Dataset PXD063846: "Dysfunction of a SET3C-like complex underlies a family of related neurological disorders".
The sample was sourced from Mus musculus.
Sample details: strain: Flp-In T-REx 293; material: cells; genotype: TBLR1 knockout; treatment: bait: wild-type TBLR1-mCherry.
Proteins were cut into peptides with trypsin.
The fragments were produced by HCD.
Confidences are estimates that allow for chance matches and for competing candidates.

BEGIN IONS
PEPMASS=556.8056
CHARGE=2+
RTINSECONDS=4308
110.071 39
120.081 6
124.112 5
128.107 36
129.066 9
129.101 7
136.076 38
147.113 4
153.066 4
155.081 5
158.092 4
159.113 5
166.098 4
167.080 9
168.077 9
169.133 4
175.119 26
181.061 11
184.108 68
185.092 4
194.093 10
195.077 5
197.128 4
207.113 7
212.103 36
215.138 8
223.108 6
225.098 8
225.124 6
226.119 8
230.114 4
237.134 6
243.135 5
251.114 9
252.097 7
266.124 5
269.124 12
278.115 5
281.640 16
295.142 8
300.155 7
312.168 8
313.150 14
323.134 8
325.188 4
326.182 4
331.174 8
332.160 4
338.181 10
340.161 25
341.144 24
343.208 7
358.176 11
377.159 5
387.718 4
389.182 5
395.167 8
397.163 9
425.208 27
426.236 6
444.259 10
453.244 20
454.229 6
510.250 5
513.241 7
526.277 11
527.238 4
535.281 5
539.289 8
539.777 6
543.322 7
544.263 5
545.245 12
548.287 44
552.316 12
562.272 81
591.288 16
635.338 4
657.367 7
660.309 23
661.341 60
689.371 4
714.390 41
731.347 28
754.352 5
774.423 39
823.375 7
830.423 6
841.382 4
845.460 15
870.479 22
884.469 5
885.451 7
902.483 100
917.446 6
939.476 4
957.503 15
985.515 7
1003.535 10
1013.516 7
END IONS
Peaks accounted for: 175.12: y1; 343.21: y3; 444.26: y4; 543.32: y5; 657.37: y6; 714.39: y7; 870.48: y9; 957.50: y10; 243.14: b2; 300.16: b3; 158.09: y1-17; 326.18: y3-17; 225.12: b2-18; 128.11: a1; 215.14: a2; 548.29: prec-17^2
Best match: (+42.01)-ISGVGNVTPAR, 70%
Neutral mass: 1111.597 Da